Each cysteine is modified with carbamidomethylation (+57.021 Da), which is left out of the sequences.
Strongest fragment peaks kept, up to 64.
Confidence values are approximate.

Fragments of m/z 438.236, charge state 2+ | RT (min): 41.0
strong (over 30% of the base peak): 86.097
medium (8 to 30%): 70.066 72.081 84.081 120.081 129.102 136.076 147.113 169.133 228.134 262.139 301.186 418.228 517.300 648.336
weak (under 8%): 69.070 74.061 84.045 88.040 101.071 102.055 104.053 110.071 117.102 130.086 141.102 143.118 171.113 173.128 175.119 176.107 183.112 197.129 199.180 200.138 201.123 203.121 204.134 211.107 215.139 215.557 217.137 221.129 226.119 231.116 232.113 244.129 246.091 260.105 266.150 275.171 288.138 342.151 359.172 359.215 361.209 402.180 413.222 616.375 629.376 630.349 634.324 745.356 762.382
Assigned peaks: immonium V (72.081), immonium K-NH3 (84.081), immonium L/I (86.097), immonium D (88.040), immonium M (104.053), y1-H2O (129.102), y1-NH3 (130.086), y1 (147.113), a2 (200.138), int MV-CO (203.121), b2-NH3 (211.107), b2 (228.134), int MV (231.116), y2-H2O (244.129), int NM (246.091), y2 (262.139), int MVG (288.138), b3-NH3 (342.151), b3 (359.172), y3 (361.209), int NMVG (402.180), y4 (418.228), y5 (517.300), y6 (648.336), y7-NH3 (745.356), y7 (762.382)
Proposed sequence: INMVGVDK [99%]
Mods: none; Molecular formula: C37H66N10O12S; Calculated mass: 874.4582 Da; Matched intensity: 61%; Backbone bonds with an ion: 7 of 7; Observed mass: 874.457 Da; Residues the ladder does not order: none

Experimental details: Proteins were digested with trypsin. Mass spectrometer: Q Exactive HF-X. Fragmentation method: HCD.